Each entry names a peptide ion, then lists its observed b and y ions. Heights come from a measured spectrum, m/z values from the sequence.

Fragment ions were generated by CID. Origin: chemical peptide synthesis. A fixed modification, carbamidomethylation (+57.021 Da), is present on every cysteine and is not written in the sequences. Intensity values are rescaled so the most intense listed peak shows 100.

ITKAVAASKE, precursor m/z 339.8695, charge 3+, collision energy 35
moz = 148.060; h = 2; annotation = y1
moz = 215.139; h = 6; annotation = b2
moz = 217.616; h = 10; annotation = y4²⁺
moz = 253.134; h = 13; annotation = y5²⁺
moz = 257.173; h = 8; annotation = b5²⁺
moz = 276.155; h = 2; annotation = y2
moz = 292.692; h = 15; annotation = b6²⁺
moz = 302.669; h = 1; annotation = y6²⁺
moz = 328.211; h = 9; annotation = b7²⁺
moz = 363.187; h = 18; annotation = y3
moz = 402.235; h = 21; annotation = y8²⁺
moz = 414.271; h = 2; annotation = b4
moz = 434.225; h = 31; annotation = y4
moz = 435.774; h = 3; annotation = b9²⁺
moz = 452.759; h = 100; annotation = y9²⁺
moz = 505.262; h = 14; annotation = y5
moz = 513.340; h = 9; annotation = b5
moz = 584.377; h = 5; annotation = b6
moz = 675.367; h = 3; annotation = y7

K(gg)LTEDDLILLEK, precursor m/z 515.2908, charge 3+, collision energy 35
moz = 229.142; h = 3; annotation = b3²⁺
moz = 251.665; h = 2; annotation = y4²⁺
moz = 276.155; h = 11; annotation = y2
moz = 293.663; h = 1; annotation = b4²⁺
moz = 308.207; h = 10; annotation = y5²⁺
moz = 351.177; h = 4; annotation = b5²⁺
moz = 356.229; h = 8; annotation = b2
moz = 364.749; h = 16; annotation = y6²⁺
moz = 389.239; h = 31; annotation = y3
moz = 408.690; h = 19; annotation = b6²⁺
moz = 422.263; h = 5; annotation = y7²⁺
moz = 457.277; h = 9; annotation = b3
moz = 465.232; h = 63; annotation = b7²⁺
moz = 479.776; h = 6; annotation = y8²⁺
moz = 502.324; h = 100; annotation = y4
moz = 521.774; h = 12; annotation = b8²⁺
moz = 544.298; h = 1; annotation = y9²⁺
moz = 578.316; h = 19; annotation = b9²⁺
moz = 586.320; h = 6; annotation = b4
moz = 594.822; h = 5; annotation = y10²⁺
moz = 615.408; h = 70; annotation = y5
moz = 634.858; h = 11; annotation = b10²⁺
moz = 651.364; h = 6; annotation = y11²⁺
moz = 699.380; h = 13; annotation = b11²⁺
moz = 701.346; h = 7; annotation = b5
moz = 728.492; h = 11; annotation = y6
moz = 816.373; h = 17; annotation = b6
moz = 843.519; h = 3; annotation = y7
moz = 929.457; h = 20; annotation = b7
moz = 1042.542; h = 4; annotation = b8

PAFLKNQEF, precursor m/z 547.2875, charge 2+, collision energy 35
moz = 166.086; h = 11; annotation = y1
moz = 169.097; h = 20; annotation = b2
moz = 295.129; h = 2; annotation = y2
moz = 316.166; h = 45; annotation = b3
moz = 333.166; h = 1; annotation = y5²⁺
moz = 336.197; h = 2; annotation = b6²⁺
moz = 389.708; h = 3; annotation = y6²⁺
moz = 400.227; h = 9; annotation = b7²⁺
moz = 423.187; h = 4; annotation = y3
moz = 429.250; h = 37; annotation = b4
moz = 463.243; h = 7; annotation = y7²⁺
moz = 464.748; h = 100; annotation = b8²⁺
moz = 498.761; h = 4; annotation = y8²⁺
moz = 537.230; h = 27; annotation = y4
moz = 557.345; h = 6; annotation = b5
moz = 665.325; h = 51; annotation = y5
moz = 671.388; h = 6; annotation = b6
moz = 778.409; h = 40; annotation = y6
moz = 799.446; h = 20; annotation = b7
moz = 925.478; h = 76; annotation = y7
moz = 928.489; h = 22; annotation = b8
moz = 996.515; h = 16; annotation = y8